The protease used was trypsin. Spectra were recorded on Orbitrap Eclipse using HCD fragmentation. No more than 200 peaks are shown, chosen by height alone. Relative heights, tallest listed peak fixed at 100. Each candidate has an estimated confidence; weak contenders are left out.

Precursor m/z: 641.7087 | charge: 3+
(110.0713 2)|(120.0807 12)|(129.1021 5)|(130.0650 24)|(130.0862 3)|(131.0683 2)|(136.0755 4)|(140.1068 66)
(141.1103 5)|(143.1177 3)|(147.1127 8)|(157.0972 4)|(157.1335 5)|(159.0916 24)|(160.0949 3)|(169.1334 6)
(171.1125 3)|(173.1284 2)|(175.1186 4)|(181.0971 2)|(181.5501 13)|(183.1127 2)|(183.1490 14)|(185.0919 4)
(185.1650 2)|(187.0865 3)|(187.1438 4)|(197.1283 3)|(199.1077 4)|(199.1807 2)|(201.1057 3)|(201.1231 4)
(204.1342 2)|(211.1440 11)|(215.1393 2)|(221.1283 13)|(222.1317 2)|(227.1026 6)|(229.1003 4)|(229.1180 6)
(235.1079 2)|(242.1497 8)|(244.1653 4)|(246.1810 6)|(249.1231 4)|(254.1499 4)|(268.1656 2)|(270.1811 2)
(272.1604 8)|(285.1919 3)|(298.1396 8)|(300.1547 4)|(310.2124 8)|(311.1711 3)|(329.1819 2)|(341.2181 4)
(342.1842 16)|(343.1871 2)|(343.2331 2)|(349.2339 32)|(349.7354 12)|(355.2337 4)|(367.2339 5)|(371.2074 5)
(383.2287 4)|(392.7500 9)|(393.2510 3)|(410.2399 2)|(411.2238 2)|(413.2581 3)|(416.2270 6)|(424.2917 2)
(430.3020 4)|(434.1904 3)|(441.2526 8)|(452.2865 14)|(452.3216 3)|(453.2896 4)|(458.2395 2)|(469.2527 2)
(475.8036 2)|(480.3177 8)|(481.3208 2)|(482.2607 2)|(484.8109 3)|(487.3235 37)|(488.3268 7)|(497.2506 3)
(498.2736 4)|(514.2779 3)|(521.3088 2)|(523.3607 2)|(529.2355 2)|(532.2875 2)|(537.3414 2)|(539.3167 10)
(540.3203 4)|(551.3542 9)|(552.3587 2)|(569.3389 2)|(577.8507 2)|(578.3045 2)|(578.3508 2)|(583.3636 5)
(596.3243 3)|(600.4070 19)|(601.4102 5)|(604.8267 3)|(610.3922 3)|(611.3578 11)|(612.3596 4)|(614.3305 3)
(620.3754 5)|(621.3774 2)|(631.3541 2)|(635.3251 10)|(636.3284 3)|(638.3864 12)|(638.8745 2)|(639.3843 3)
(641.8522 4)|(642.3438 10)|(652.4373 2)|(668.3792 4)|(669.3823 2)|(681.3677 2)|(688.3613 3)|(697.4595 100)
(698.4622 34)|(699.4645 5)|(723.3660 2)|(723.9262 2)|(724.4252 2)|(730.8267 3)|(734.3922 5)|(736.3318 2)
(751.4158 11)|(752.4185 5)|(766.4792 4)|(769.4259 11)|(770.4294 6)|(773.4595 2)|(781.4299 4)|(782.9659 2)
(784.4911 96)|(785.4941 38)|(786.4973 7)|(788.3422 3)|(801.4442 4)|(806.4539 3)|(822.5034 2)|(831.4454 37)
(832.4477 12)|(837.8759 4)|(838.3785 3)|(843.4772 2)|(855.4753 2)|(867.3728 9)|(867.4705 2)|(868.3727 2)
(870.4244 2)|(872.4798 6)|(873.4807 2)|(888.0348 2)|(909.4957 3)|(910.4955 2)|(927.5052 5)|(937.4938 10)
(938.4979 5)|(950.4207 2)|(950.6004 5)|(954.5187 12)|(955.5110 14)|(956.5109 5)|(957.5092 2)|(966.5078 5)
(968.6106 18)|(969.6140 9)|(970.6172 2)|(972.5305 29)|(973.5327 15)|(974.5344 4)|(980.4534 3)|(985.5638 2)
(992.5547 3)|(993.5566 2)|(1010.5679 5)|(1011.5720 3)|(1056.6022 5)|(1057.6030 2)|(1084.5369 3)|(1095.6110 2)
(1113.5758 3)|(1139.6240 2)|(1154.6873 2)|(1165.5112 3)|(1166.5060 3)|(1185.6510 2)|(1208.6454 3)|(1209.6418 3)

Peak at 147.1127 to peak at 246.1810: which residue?
They sit 99.0683 apart, and that matches valine (V) (residue mass 99.0684).

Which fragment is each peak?
- y1, 147.1127
- y2, 246.1810
- y3, 430.3020
- y4, 487.3235
- y4^2, 244.1653
- y5, 600.4070
- y6, 697.4595
- y6^2, 349.2339
- y7, 784.4911
- y7^2, 392.7500
- y8, 968.6106
- y8^2, 484.8109
- y9, 1154.6873
- y9^2, 577.8507
- b2, 229.1003
- b3, 342.1842
- b4, 441.2526
- b5, 498.2736
- b6, 611.3578
- b7, 668.3792
- b8, 769.4259
- b9, 955.5110
- b10, 1139.6240
- y1-18, 129.1021
- y1-17, 130.0862
- y7-18, 766.4792
- y8-18, 950.6004
- y8-18^2, 475.8036
- y9-17^2, 569.3389
- b8-18, 751.4158
- b9-18, 937.4938
- b11-18, 1208.6454
- b11-18^2, 604.8267
- a2, 201.1057
- a4, 413.2581
- a6, 583.3636
- a9, 927.5052
- internal-GL-28, 143.1177
- internal-VG, 157.0972
- internal-GL, 171.1125
- internal-PI-28, 183.1490
- internal-SP, 185.0919
- internal-PI, 211.1440
- internal-GK(+56.03), 242.1497
- internal-K(+56.03)S-18, 254.1499
- internal-PLG, 268.1656
- internal-IVG, 270.1811
- internal-K(+56.03)S, 272.1604
- internal-PIV, 310.2124
- internal-GLGT, 329.1819
- internal-GK(+56.03)V, 341.2181
- internal-LGK(+56.03), 355.2337
- internal-PIVG, 367.2339
- internal-WK(+56.03), 371.2074
- internal-PLGK(+56.03), 452.2865
- internal-WK(+56.03)S, 458.2395
- internal-PIVGL, 480.3177
- internal-PIVGLG, 537.3414
- internal-PLGK(+56.03)V, 551.3542
- W immonium, 159.0916
- W immonium isotope, 160.0949
- b3 isotope, 343.1871
- y6^2 isotope, 349.7354
- y7^2 isotope, 393.2510
- internal-PLGK(+56.03) isotope, 453.2896
- internal-PIVGL isotope, 481.3208
- y4 isotope, 488.3268
- internal-PLGK(+56.03)V isotope, 552.3587
- y9^2 isotope, 578.3508
- y5 isotope, 601.4102
- b6 isotope, 612.3596
- b7 isotope, 669.3823
- y6 isotope, 698.4622
- y6 2nd isotope, 699.4645
- b8-18 isotope, 752.4185
- b8 isotope, 770.4294
- y7 isotope, 785.4941
- y7 2nd isotope, 786.4973
- b9-18 isotope, 938.4979
- b9 isotope, 956.5109
- b9 2nd isotope, 957.5092
- y8 isotope, 969.6140
- y8 2nd isotope, 970.6172
- b11-18 isotope, 1209.6418

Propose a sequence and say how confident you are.
MPIVGLGTWK(+56.03)SPLGK(+56.03)VK
Match confidence: probable, 90%

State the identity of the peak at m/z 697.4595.
m/z 697.4595 = y6; the last 6 residues (PLGKVK), charge 1+.

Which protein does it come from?
Aldo-keto reductase family 1 member B10 (AKR1B10, O60218, Homo sapiens), residues 13 to 29.

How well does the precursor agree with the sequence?
The deviation from the calculated m/z of 641.7094 is -1.1 ppm.

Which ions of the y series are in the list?
y1, y2, y3, y4, y5, y6, y7, y8 and y9.